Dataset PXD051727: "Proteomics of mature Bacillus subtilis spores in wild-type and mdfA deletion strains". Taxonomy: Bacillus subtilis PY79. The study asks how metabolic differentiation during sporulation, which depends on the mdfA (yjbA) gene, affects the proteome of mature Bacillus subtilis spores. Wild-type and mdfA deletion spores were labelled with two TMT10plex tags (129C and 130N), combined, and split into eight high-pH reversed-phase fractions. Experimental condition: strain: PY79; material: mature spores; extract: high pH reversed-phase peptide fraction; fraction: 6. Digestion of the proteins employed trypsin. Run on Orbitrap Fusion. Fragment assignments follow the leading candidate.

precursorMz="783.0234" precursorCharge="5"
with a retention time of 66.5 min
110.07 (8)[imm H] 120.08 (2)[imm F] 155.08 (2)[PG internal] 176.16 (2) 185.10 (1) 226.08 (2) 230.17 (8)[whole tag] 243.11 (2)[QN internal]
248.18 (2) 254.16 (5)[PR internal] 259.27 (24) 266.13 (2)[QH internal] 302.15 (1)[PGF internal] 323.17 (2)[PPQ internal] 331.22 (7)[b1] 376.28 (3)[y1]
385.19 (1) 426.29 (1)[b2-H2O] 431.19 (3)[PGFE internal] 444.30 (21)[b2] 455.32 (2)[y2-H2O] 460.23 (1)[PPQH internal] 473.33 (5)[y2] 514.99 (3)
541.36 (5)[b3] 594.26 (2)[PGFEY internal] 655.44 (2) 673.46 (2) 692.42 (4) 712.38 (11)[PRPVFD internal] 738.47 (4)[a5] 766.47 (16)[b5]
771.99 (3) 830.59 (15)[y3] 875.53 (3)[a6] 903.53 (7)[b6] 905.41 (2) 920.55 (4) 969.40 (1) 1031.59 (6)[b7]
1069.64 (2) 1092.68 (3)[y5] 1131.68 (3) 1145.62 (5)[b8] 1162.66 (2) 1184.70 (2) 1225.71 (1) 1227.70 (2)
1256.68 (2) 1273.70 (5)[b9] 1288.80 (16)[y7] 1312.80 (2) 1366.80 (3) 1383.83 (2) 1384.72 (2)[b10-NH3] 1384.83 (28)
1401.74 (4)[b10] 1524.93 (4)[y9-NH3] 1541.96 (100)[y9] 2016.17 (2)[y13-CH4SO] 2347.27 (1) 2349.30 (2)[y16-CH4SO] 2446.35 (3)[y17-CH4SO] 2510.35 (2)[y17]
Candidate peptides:
1. [TMT6plex]-TLPPQHQNQQPGFEYLM[Oxidation]DPRPVFDK[TMT6plex]PK[TMT6plex] 98%
Mods: a TMT 6/10/11-plex tag on the N-terminus, oxidation on M17, a TMT 6/10/11-plex tag on K25 and a TMT 6/10/11-plex tag on K27; Chemical formula: C170[13C]12H279N42[15N]3O48S; Monoisotopic mass: 3910.0808 Da; Intensity explained: 74%; Backbone bonds with an ion: 15 of 26; Neutral mass: 3910.081 Da; Order not fixed by the main ion series: P4-Q5, P11-D18, P19-R20, P21-V22, F23-D24